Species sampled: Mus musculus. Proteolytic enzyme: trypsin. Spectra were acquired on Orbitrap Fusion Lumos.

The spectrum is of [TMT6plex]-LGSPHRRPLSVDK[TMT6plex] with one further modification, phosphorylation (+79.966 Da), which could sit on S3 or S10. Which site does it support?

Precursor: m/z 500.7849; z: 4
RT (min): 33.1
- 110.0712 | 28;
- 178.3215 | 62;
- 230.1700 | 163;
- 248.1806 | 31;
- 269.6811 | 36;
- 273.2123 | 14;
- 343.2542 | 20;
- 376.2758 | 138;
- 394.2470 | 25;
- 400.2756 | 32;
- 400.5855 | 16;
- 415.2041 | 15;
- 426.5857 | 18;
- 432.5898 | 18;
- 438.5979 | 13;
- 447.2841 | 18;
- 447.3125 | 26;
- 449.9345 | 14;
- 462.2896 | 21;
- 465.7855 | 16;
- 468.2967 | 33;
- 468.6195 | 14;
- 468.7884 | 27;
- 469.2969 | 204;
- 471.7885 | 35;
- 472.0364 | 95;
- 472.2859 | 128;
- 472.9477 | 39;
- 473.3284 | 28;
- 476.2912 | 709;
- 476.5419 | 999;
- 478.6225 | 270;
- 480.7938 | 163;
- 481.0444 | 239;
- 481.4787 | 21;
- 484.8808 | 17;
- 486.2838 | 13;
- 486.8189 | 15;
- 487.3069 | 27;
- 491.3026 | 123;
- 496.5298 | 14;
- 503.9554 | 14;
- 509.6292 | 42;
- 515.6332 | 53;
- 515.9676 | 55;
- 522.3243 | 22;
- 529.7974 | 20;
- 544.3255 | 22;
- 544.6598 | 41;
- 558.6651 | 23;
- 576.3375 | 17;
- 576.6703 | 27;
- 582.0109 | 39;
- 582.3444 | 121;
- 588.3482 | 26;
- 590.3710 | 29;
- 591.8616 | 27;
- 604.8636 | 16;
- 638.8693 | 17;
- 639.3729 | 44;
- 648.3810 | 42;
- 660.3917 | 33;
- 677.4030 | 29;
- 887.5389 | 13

Modification site S3, peptide [TMT6plex]-LGS[Phospho]PHRRPLSVDK[TMT6plex]. y10^3 at 478.6225, y7^2 at 522.3243 and y4 at 677.4030 can be explained by S3 but not by S10.

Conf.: high, 99%
Marked peaks:
- 110.0712: H immonium
- 230.1700: tag ion
- 343.2542: b1
- 376.2758: y1
- 400.2756: b2
- 400.5855: y8^3
- 469.2969: b3-H3PO4
- 476.2912: parent-H3PO4^4
- 476.5419: parent-H3PO4^4 M+1
- 478.6225: y10^3
- 491.3026: y2
- 496.5298: parent-NH3^4
- 522.3243: y7^2
- 590.3710: y3
- 591.8616: y8-NH3^2
- 660.3917: y9-NH3^2
- 677.4030: y4
- 887.5389: y6